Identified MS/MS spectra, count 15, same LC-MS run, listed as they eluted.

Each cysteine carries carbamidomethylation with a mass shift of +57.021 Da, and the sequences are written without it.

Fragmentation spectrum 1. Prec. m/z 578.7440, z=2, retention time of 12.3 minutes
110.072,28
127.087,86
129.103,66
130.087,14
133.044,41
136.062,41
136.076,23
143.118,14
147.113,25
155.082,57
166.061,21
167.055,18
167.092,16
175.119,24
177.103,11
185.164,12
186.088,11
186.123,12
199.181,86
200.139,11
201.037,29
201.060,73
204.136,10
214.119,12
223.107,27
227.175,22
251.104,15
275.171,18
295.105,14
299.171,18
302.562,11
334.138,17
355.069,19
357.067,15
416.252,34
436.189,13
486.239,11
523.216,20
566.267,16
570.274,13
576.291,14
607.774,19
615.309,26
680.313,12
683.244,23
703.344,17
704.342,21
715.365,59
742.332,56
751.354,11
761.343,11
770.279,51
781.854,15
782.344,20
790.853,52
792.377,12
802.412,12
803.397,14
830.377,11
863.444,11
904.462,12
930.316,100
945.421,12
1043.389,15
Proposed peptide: LLCSCSCEK
Assignment confidence: 99%
Molecular formula: C44H77N13O17S3
Cleavages seen: 7 of 8
Protein: Integrin beta (GEV33_012889, A0A8J6L7T1)
Organism: Tenebrio molitor
Identified fragments: 930.316: y7, 199.181: a2, 129.103: y1-H2O, 770.279: y6, 133.044: imm. C(cam), 147.113: y1, 683.244: y5, 227.175: b2, 523.216: y4, 1043.389: y8, 130.087: y1-NH3, 436.189: y3

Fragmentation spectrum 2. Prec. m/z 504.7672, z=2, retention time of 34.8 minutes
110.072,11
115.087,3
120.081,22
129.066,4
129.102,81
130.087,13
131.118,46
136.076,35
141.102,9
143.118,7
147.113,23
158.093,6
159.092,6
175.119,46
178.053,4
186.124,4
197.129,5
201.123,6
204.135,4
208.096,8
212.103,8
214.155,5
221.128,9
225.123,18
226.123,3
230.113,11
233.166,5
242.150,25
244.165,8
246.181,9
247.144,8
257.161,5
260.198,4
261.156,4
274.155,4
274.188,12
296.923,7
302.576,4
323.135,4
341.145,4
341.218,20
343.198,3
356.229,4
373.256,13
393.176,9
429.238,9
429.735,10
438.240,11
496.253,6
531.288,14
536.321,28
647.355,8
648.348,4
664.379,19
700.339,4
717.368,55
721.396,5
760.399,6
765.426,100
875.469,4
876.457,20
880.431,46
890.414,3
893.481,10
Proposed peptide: KYWNLER
Assignment confidence: 99%
Molecular formula: C47H69N13O12
Cleavages seen: 4 of 6
Protein: Oxidoreductase YrbE (GEV33_010010, A0A8J6HFN3)
Organism: Tenebrio molitor
Identified fragments: 717.368: y5, 880.431: y6, 175.119: y1, 136.076: imm. Y, 531.288: y4, 496.253: parent-NH3++, 159.092: imm. W, 158.093: y1-NH3, 700.339: y5-NH3, 274.155: b2-H2O

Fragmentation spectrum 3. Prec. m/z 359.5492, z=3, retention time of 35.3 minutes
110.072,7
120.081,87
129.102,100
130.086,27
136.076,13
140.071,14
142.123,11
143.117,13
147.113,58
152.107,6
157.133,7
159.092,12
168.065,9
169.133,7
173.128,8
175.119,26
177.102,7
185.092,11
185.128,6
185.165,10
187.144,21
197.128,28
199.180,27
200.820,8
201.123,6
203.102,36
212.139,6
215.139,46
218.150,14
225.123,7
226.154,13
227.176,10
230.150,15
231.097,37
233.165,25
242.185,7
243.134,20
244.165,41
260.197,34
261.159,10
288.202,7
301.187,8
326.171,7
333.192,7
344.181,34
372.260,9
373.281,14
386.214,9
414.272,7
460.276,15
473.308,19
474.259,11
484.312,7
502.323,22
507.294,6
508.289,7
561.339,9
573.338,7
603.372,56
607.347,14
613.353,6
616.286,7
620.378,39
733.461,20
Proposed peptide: TEILFTKPK
Assignment confidence: 99%
Molecular formula: C51H85N11O14
Cleavages seen: 7 of 8
Protein: Uncharacterized protein (GEV33_007797, A0A8J6HIJ5)
Organism: Tenebrio molitor
Identified fragments: 129.102: y1-H2O, 120.081: imm. F, 147.113: y1, 244.165: y2, 620.378: y5, 231.097: b2, 203.102: a2, 344.181: b3, 130.086: y1-NH3, 733.461: y6, 473.308: y4, 226.154: y2-H2O, 372.260: y3, 326.171: b3-H2O

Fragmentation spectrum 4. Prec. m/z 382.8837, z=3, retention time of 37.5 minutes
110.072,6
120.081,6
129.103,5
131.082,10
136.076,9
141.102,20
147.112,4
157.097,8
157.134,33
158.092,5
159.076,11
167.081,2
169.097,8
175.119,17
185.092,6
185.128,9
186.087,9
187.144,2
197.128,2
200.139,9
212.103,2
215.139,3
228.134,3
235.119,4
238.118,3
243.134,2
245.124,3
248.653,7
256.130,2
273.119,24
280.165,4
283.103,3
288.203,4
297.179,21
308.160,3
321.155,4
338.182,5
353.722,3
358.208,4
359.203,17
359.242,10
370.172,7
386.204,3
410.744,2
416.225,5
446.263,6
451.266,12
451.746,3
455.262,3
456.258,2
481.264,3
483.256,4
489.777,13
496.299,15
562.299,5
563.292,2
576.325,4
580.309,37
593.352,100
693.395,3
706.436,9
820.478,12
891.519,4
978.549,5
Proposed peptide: APSANLPHALR
Assignment confidence: 99%
Molecular formula: C50H83N17O14
Cleavages seen: 10 of 10
Protein: SUN domain-containing protein (GEV33_013238, A0A8J6H8V3)
Organism: Tenebrio molitor
Identified fragments: 593.352: y5, 580.309: int(PSANLP), 157.134: int(AL-CO), 273.119: int(SAN), 297.179: y5++, 141.102: a2, 175.119: y1, 359.203: y10+++, 496.299: y4, 489.777: y9++, 820.478: y7, 159.076: int(SA), 359.242: y3, 131.082: int(SA-CO), 185.128: int(AL), 186.087: int(AN), 706.436: y6, 169.097: b2, 157.097: int(PS-CO), 248.653: y4++, 370.172: int(PSAN), 110.072: imm. H, 185.092: int(PS), 446.263: y8++, 158.092: y1-NH3, 978.549: y9, 483.256: int(PSANL), 235.119: int(PH), 288.203: y2, 891.519: y8, 576.325: y5-NH3, 481.264: y9-NH3++, 353.722: y6++, 228.134: a3, 238.118: b3-H2O, 386.204: int(SANL), 410.744: y7++, 167.081: int(PS-H2O), 256.130: b3

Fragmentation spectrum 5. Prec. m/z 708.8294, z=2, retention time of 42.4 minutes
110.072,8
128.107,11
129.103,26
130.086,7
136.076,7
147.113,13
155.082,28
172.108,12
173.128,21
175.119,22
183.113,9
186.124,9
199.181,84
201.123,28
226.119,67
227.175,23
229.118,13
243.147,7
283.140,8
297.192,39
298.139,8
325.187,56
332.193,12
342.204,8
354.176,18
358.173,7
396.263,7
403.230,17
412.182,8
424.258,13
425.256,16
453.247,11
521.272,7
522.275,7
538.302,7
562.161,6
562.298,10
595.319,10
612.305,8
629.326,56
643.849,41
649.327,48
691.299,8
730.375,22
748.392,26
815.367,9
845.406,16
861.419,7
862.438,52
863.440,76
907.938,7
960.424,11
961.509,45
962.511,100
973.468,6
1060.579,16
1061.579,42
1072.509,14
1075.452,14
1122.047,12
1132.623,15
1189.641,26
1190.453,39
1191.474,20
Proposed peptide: LLDDDDTPEANAK
Assignment confidence: 99%
Molecular formula: C58H93N15O26
Cleavages seen: 9 of 12
Protein: RNA helicase (GEV33_000446, A0A8J6HX70)
Organism: Tenebrio molitor
Identified fragments: 199.181: a2, 629.326: y6, 201.123: y2-NH3, 129.103: y1-H2O, 227.175: b2, 730.375: y7, 403.230: y4, 845.406: y8, 1075.452: y10, 147.113: y1, 332.193: y3, 960.424: y9, 298.139: int(PEA), 612.305: y6-NH3, 412.182: int(PEAN), 342.204: b3, 130.086: y1-NH3
Looks chimeric with: GAPGAVVNVSSQTAR [z=2] - 175.119: y1, 226.119: b3, 283.140: b4, 354.176: b5, 453.247: b6, 562.298: y5, 649.327: y6, 748.392: y7, 862.438: y8, 961.509: y9, 1060.579: y10

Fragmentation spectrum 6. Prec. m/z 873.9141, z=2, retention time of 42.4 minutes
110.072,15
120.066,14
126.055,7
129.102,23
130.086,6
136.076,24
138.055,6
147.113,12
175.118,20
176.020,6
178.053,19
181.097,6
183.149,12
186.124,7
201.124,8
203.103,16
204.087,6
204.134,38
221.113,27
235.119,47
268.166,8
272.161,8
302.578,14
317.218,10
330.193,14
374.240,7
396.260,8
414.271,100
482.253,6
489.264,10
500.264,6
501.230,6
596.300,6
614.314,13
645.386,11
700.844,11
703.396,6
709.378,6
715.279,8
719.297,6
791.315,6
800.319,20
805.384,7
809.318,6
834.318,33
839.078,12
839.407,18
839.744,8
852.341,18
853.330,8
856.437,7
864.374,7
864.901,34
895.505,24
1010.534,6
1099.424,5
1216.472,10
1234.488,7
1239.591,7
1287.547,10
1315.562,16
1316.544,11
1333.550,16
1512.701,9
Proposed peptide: HPLCNDDPNGNVPLGK
Assignment confidence: 99%
Molecular formula: C73H115N23O25S
Cleavages seen: 10 of 15
Protein: Chitin-binding type-2 domain-containing protein (GEV33_009851, A0A8J6HF20)
Organism: Tenebrio molitor
Identified fragments: 414.271: y4, 235.119: b2, 204.134: y2, 864.901: parent-H2O++, 834.318: b7-H2O, 895.505: y9, 129.102: y1-H2O, 852.341: b7, 1315.562: b12-H2O, 1333.550: b12, 110.072: imm. H, 330.193: b3-H2O, 147.113: y1, 1316.544: b12-NH3, 317.218: y3, 1216.472: b11-H2O, 1512.701: y14, 268.166: int(PLG), 396.260: y4-H2O, 1234.488: b11, 1239.591: y12, 805.384: y15++, 186.124: y2-H2O, 130.086: y1-NH3, 719.297: b6-H2O, 1010.534: y10

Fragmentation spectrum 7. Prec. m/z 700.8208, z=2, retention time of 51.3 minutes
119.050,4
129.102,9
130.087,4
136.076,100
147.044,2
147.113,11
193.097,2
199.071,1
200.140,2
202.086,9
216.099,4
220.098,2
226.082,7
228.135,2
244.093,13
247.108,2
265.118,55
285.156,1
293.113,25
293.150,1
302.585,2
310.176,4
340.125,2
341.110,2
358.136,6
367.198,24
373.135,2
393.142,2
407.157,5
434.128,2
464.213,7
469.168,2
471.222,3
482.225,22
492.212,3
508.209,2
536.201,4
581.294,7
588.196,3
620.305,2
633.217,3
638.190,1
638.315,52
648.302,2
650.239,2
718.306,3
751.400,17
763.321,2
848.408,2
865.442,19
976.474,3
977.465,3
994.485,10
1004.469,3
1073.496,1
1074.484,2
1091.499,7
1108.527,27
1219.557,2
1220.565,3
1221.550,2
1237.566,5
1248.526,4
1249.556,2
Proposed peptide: YENENIGVDGYK
Assignment confidence: 99%
Molecular formula: C61H89N15O23
Cleavages seen: 11 of 11
Protein: Uncharacterized protein (GEV33_010524, A0A8J6HDV0)
Organism: Tenebrio molitor
Identified fragments: 136.076: imm. Y, 265.118: a2, 638.315: y6, 1108.527: y10, 293.113: b2, 367.198: y3, 482.225: y4, 865.442: y8, 751.400: y7, 244.093: int(EN), 147.113: y1, 994.485: y9, 129.102: y1-H2O, 581.294: y5, 226.082: int(EN-H2O), 1091.499: y10-NH3, 464.213: y4-H2O, 358.136: int(NEN), 1237.566: y11, 407.157: b3, 130.087: y1-NH3, 536.201: b4, 310.176: y2, 216.099: int(EN-CO), 1220.565: y11-H2O isotope, 976.474: y9-H2O, 633.217: b5-NH3, 977.465: y9-NH3, 471.222: int(NENI), 848.408: y8-NH3, 1219.557: y11-H2O, 620.305: y6-H2O, 200.140: int(NI-CO), 650.239: b5, 373.135: int(ENE), 228.135: int(NI), 340.125: int(NEN-H2O), 763.321: b6, 285.156: int(NIG), 293.150: y2-NH3

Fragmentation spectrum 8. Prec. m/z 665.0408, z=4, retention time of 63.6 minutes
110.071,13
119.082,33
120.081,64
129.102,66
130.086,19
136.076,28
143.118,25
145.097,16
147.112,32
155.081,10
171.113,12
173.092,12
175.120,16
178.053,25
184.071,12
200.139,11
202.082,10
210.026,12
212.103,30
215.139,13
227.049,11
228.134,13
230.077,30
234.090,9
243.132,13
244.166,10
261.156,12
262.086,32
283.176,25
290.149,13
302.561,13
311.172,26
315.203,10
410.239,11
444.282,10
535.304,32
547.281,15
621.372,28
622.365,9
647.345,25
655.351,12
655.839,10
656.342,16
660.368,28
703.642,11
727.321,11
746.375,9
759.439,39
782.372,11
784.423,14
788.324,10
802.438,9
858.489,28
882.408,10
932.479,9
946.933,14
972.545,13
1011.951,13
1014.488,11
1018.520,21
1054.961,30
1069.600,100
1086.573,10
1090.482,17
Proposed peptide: NDFTASEEEQVRKENEWCEEK
Assignment confidence: 90%
Molecular formula: C110H165N31O44S
Cleavages seen: 5 of 20
Protein: Uncharacterized protein (GEV33_013308, A0A8J6H7V6)
Organism: Tenebrio molitor
Identified fragments: 129.102: y1-H2O, 120.081: imm. F, 147.112: y1, 230.077: b2, 1054.961: y16++, 130.086: y1-NH3, 1090.482: y17++, 703.642: y16+++, 727.321: y17+++, 202.082: a2, 882.408: y13++

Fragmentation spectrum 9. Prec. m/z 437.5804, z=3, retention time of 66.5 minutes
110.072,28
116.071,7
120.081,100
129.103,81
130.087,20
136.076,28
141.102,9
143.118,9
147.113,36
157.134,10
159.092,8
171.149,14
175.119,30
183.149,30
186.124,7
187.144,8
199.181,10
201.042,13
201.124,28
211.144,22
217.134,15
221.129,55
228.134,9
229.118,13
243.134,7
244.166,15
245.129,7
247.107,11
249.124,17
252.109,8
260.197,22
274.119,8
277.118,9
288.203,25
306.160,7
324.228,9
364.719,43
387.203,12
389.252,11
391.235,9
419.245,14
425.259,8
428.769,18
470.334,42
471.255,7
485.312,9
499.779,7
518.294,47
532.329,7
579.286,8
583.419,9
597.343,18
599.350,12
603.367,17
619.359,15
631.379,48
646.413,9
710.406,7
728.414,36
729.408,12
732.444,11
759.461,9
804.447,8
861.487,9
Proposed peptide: VVNHEISLLMR
Assignment confidence: 90%
Molecular formula: C57H99N17O16S
Cleavages seen: 8 of 10
Identified fragments: 175.119: y1, 110.072: imm. H, 619.359: y5, 419.245: y3, 171.149: a2, 732.444: y6, 861.487: y7, 579.286: b5, 499.779: y8++, 532.329: y4, 306.160: y2

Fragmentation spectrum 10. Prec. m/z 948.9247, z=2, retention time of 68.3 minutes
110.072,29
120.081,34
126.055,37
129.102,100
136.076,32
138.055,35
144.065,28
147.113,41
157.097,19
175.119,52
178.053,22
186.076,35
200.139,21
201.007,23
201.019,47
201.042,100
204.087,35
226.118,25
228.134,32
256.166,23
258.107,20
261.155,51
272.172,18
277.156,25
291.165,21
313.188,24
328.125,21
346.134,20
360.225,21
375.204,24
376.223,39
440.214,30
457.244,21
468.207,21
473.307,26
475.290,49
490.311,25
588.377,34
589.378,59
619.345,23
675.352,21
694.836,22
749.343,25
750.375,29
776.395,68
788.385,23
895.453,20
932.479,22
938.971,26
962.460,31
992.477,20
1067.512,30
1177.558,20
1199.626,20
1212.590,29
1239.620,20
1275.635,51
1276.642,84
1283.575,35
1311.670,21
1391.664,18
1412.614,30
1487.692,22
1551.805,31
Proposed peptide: AGENLESESTEFNVENK
Assignment confidence: 90%
Molecular formula: C78H121N21O34
Cleavages seen: 6 of 16
Protein: Uncharacterized protein (GEV33_006969, A0A8J6HK50)
Organism: Tenebrio molitor
Identified fragments: 129.102: y1-H2O, 261.155: y2, 147.113: y1, 1283.575: y11, 120.081: imm. F, 962.460: y8-H2O, 1412.614: y12, 750.375: y6, 468.207: b5-NH3, 258.107: b3

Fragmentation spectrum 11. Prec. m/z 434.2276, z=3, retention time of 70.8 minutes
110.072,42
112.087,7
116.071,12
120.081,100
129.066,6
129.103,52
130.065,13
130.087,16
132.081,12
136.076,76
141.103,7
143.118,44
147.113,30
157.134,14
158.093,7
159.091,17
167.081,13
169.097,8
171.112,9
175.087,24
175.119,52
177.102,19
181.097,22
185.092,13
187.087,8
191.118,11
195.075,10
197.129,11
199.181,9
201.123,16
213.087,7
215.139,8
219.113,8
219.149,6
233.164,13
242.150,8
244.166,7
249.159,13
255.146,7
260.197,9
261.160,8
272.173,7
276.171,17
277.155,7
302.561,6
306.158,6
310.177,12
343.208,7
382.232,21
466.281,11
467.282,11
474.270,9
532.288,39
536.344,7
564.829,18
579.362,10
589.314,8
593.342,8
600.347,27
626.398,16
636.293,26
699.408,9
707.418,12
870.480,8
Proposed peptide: DPAFYQLYKR
Assignment confidence: 99%
Molecular formula: C62H89N15O16
Cleavages seen: 6 of 9
Protein: Uncharacterized protein (GEV33_011200, A0A8J6HC23)
Organism: Tenebrio molitor
Identified fragments: 120.081: imm. F, 136.076: imm. Y, 175.119: y1, 185.092: a2, 707.418: y5, 466.281: y3, 579.362: y4, 195.075: b2-H2O, 870.480: y6, 158.093: y1-NH3, 213.087: b2, 112.087: imm. R-NH3

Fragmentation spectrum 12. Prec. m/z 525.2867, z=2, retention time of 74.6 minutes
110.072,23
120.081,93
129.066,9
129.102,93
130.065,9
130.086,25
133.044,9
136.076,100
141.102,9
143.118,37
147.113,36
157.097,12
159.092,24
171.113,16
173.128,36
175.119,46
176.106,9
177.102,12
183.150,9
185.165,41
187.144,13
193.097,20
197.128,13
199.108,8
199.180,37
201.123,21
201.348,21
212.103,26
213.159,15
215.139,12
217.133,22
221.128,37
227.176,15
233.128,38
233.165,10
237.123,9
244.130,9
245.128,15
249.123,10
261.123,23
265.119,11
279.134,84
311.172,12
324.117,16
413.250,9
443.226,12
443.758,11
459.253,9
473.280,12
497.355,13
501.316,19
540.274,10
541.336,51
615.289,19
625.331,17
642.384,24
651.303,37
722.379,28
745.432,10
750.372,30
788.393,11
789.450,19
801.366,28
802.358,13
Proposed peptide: YPFTPPSIK
Assignment confidence: 99%
Molecular formula: C52H76N10O13
Cleavages seen: 5 of 8
Protein: Ubiquitin-conjugating enzyme E2 T (GEV33_002743, A0A8J6HSR0)
Organism: Tenebrio molitor
Identified fragments: 136.076: imm. Y, 129.102: y1-H2O, 120.081: imm. F, 541.336: y5, 233.128: a2, 147.113: y1, 130.086: y1-NH3, 642.384: y6, 261.123: b2, 789.450: y7, 443.226: int(PFTP), 443.758: y8++

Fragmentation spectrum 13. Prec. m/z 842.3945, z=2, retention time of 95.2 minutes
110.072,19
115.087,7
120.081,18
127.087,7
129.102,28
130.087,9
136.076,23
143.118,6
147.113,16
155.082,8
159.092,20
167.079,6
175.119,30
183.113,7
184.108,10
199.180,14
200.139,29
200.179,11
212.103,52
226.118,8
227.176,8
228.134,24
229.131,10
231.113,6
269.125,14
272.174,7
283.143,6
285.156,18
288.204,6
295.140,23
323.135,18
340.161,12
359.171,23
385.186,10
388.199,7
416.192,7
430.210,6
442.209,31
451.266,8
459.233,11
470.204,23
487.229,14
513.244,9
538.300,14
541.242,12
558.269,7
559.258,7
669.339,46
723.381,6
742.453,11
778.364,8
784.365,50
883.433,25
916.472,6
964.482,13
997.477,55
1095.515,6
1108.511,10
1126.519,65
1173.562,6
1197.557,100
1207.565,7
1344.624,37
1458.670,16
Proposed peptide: AGPNFAENVDMSYIR
Assignment confidence: 99%
Molecular formula: C73H110N20O24S
Cleavages seen: 13 of 14
Identified fragments: 1197.557: y10, 1126.519: y9, 997.477: y8, 212.103: int(PN), 784.365: y6, 669.339: y5, 1344.624: y11, 175.119: y1, 883.433: y7, 359.171: int(PNF), 136.076: imm. Y, 470.204: b5-NH3, 323.135: b4-NH3, 120.081: imm. F, 1458.670: y12, 487.229: b5, 538.300: y4, 269.125: int(GPN), 340.161: b4, 541.242: b6-NH3, 459.233: a5, 1108.511: y9-H2O, 184.108: int(PN-CO), 226.118: b3, 778.364: y13++, 451.266: y3, 155.082: int(GP), 558.269: b6, 127.087: int(GP-CO), 416.192: int(GPNF), 430.210: int(PNFA), 288.204: y2

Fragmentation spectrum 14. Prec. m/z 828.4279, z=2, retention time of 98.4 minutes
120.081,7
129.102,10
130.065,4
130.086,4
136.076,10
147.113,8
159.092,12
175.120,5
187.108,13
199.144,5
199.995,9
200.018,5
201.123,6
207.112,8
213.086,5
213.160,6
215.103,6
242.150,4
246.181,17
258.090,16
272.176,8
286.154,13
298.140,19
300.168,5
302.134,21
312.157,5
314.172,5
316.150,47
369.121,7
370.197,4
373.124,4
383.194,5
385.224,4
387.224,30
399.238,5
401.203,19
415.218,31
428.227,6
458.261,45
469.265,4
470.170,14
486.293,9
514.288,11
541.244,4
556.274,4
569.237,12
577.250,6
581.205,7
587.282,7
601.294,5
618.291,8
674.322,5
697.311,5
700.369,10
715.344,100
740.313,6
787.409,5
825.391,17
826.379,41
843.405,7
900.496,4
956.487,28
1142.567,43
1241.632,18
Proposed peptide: LSDVVWIQPCPDVK
Assignment confidence: 99%
Molecular formula: C75H118N18O22S
Cleavages seen: 11 of 13
Protein: vesicle-fusing ATPase (GEV33_014210, A0A8J6L4Z2)
Organism: Tenebrio molitor
Identified fragments: 715.344: y6, 316.150: b3, 458.261: y4, 1142.567: y9, 826.379: y7-NH3, 415.218: b4, 387.224: a4, 956.487: y8, 302.134: int(SDV), 401.203: int(SDVV), 298.140: b3-H2O, 1241.632: y10, 246.181: y2, 825.391: y7-H2O, 258.090: int(PC), 470.170: int(PCPD), 286.154: int(VW), 187.108: int(DV-CO), 159.092: imm. W, 569.237: int(PCPDV), 514.288: b5, 129.102: y1-H2O, 700.369: b6, 486.293: a5, 618.291: y5, 147.113: y1, 272.176: int(WI-CO), 843.405: y7, 215.103: int(DV), 428.227: int(WIQ), 201.123: b2, 213.086: int(PD), 314.172: int(DVV), 399.238: int(VWI), 300.168: int(WI), 312.157: int(PDV), 199.144: int(VV), 130.086: y1-NH3, 385.224: int(VVW), 242.150: int(IQ)

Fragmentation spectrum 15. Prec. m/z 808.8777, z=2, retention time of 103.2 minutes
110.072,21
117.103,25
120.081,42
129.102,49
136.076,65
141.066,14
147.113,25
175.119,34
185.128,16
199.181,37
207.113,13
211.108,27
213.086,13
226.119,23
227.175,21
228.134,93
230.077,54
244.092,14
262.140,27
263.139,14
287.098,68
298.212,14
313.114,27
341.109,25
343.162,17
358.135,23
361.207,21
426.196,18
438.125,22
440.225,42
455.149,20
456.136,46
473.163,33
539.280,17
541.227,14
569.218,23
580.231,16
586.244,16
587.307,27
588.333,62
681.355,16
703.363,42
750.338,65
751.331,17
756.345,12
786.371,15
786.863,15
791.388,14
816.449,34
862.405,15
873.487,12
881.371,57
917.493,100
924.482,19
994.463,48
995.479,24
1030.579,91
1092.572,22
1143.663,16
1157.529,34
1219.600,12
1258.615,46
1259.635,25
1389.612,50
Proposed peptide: VQMTYLMGLCNMR
Assignment confidence: 99%
Molecular formula: C67H113N19O19S4
Cleavages seen: 7 of 12
Identified fragments: 228.134: b2, 136.076: imm. Y, 750.338: y6, 881.371: y7, 1389.612: y11, 994.463: y8, 175.119: y1, 1157.529: y9, 211.108: b2-NH3, 580.231: y4
Looks chimeric with: DNGADIITLDGGLVDK [z=2] - 147.113: y1, 230.077: b2, 262.140: y2, 287.098: b3, 358.135: b4, 361.207: y3, 473.163: b5, 586.244: b6, 588.333: y6, 703.363: y7, 816.449: y8, 917.493: y9, 1030.579: y10, 1143.663: y11

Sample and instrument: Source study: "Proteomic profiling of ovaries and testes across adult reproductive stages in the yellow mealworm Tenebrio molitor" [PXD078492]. The sample was prepared from Tenebrio molitor. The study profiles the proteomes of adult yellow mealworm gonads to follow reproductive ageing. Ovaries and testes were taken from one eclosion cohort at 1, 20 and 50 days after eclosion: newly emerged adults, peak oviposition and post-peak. Gonad proteins digested to peptides; EASY-nLC 1200 with C18 trap and 15 cm analytical column, 120-min gradient, Q Exactive HF, data-dependent acquisition. Conditions of this sample: material: ovary; time: 1 days post-eclosion. The peptides come from proteins digested with trypsin. MS/MS on Q Exactive HF, fragmentation by HCD.